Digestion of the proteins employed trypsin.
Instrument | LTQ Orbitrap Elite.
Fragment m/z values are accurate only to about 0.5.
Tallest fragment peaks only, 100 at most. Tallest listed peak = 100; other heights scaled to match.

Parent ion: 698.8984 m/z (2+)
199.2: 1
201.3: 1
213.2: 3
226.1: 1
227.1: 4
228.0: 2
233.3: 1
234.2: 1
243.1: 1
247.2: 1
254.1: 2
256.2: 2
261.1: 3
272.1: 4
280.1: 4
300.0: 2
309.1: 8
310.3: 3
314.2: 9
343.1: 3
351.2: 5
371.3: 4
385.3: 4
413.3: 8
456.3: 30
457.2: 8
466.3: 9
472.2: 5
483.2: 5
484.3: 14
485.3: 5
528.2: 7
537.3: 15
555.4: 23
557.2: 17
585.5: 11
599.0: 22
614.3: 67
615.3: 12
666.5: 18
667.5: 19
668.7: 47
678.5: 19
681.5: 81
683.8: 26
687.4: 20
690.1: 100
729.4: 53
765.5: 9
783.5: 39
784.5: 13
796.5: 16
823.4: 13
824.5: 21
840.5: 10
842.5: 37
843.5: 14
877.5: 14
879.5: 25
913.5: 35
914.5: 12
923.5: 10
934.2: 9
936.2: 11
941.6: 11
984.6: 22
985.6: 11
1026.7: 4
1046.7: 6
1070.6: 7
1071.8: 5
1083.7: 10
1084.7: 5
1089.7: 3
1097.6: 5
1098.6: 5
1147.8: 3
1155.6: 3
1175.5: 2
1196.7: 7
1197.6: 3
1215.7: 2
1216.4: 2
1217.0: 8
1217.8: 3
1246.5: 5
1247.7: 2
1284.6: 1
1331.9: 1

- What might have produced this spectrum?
  * TVIVAALDGTFQR[Label:13C(6)] (0.99)

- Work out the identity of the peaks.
  309.1,y(2)
314.2,b(3)
385.3,a(4)
413.3,b(4)
456.3,y(3)
457.2,y(3) 13C
466.3,b(5)-H2O
484.3,b(5)
485.3,b(5) 13C
537.3,b(6)-H2O
555.4,b(6)
557.2,y(4)
599.0,y(11)(2+)
614.3,y(5)
615.3,y(5) 13C
668.7,b(7)
690.1,precursor-H2O(2+)
729.4,y(6)
765.5,b(8)-H2O
783.5,b(8)
784.5,b(8) 13C
824.5,y(7)-H2O
840.5,b(9)
842.5,y(7)
843.5,y(7) 13C
913.5,y(8)
914.5,y(8) 13C
923.5,b(10)-H2O
941.6,b(10)
984.6,y(9)
985.6,y(9) 13C
1070.6,b(11)-H2O
1071.8,b(11)-H2O 13C
1083.7,y(10)
1084.7,y(10) 13C
1196.7,y(11)
1197.6,y(11) 13C

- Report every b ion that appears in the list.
  b3, b4, b5, b6, b7, b8, b9 and b10.

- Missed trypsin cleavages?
  No.

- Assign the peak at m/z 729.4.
  The peak at m/z 729.4 is assigned to y(6), which represents the last 6 residues (DGTFQR), charge 1+.

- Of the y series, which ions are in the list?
  y2, y3, y4, y5, y6, y7, y8, y9, y10 and y11.